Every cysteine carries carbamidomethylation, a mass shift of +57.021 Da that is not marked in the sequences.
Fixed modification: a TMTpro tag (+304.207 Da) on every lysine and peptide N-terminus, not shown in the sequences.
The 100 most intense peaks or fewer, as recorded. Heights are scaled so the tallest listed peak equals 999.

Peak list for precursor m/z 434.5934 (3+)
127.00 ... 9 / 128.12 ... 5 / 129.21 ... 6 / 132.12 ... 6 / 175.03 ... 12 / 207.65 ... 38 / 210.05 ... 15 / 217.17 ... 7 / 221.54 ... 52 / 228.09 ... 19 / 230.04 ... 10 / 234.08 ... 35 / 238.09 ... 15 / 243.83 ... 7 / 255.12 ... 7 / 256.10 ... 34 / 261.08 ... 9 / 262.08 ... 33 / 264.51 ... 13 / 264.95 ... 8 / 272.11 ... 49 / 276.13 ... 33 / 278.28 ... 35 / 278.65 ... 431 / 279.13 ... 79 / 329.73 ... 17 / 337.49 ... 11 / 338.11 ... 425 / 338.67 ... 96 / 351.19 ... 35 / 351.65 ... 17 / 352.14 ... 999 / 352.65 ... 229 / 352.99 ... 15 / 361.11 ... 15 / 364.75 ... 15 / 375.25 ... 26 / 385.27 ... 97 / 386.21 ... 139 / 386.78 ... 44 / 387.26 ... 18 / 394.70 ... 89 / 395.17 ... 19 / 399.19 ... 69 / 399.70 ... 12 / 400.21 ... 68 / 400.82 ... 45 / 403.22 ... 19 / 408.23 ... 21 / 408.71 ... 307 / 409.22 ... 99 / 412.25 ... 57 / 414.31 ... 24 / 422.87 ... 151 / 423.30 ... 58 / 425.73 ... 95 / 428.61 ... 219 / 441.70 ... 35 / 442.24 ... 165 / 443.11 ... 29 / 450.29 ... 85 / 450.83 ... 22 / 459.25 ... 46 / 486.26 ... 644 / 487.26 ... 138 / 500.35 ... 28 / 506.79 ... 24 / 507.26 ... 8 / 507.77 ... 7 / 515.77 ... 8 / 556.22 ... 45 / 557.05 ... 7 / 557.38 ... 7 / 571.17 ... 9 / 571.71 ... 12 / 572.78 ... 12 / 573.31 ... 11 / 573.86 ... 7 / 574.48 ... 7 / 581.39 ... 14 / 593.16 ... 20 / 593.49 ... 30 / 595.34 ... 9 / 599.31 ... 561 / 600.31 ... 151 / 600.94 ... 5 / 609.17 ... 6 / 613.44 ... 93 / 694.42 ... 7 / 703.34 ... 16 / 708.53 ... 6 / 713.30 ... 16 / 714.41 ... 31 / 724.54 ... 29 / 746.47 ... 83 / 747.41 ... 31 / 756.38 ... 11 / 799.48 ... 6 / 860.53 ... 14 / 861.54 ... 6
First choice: HNFLTLPR
Posterior probability: 99%
Runners-up: -
PTMs: only the fixed ones
Theoretical neutral mass: 1300.7576 Da
Bond coverage: 6 of 7
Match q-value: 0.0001
Order not fixed by the main ion series: P7-R8
Identified fragments: 272.11 y2, 278.65 b2^2+, 352.14 b3^2+, 385.27 y3, 408.71 b4^2+, 414.31 a1, 428.61 prec-H2O^3+, 442.24 b1, 443.11 b1 isotope, 450.29 b5-H2O^2+, 459.25 b5^2+, 486.26 y4, 487.26 y4 isotope, 506.79 b6-H2O^2+, 556.22 b2, 557.05 b2 isotope, 599.31 y5, 600.31 y5 isotope, 746.47 y6, 747.41 y6 isotope

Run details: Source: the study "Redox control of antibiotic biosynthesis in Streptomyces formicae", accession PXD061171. The biological source of the sample is Streptomyces formicae. Experimental condition: material: whole-cell biomass; medium: SFM agar; time: 5 days growth. Digestion was done with trypsin. How were the spectra acquired? On Orbitrap Eclipse, using CID. MS2 resolution: low (0.5 m/z tolerance).